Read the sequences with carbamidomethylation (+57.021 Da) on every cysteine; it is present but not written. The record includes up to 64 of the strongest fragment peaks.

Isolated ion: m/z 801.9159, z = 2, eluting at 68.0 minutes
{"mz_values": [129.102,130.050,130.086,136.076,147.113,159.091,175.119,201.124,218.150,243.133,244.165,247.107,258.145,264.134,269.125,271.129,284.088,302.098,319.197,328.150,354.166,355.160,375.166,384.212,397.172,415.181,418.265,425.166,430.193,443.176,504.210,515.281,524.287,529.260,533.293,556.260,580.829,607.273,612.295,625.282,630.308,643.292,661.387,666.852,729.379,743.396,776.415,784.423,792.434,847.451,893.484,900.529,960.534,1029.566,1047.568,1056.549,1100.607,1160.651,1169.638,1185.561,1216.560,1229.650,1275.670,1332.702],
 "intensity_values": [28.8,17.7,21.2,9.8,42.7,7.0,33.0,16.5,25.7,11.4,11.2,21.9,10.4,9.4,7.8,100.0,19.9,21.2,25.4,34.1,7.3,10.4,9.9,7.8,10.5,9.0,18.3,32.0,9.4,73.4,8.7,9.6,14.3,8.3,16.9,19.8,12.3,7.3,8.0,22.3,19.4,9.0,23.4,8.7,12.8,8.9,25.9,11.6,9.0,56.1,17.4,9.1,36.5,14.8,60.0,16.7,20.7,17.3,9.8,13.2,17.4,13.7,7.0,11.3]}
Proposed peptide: [Acetyl]-LDGDLSLADKDVTAK
Probability correct: 99%
Lower-ranked matches: none
Modifications: acetylation on the N-terminus | Formula: C68H115N17O27 | Theoretical neutral mass: 1601.8148 Da | Matched intensity: 65% | Bonds covered: 13 of 14 | Neutral mass: 1601.817 Da | Stretches of unproven order: L1-D2
Annotation:
271.129 b2+
443.176 b4+
1047.568 y10+
847.451 y8+
147.113 y1+
960.534 y9+
328.150 b3+
425.166 b4-H2O+
129.102 y1-H2O+
776.415 y7+
218.150 y2+
319.197 y3+
661.387 y6+
625.282 b6-H2O+
130.086 y1-NH3+
556.260 b5+
418.265 y4+
1160.651 y11+
533.293 y5+
201.124 y2-NH3+
524.287 y10++
1185.561 b11+
580.829 y11++
243.133 a2+
1332.702 y13+
515.281 y5-H2O+
430.193 int(ADKD)
643.292 b6+
415.181 a4+
666.852 y13++
1275.670 y12+

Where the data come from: Organism of origin: Homo sapiens. Sample details: clinical group: histologically normal; time: adult; material: frontal cortex; extract: basic reversed-phase peptide fractionation; method: basic reversed-phase fractionation, LTQ Orbitrap Elite; fraction: 12. Dissociation method: HCD.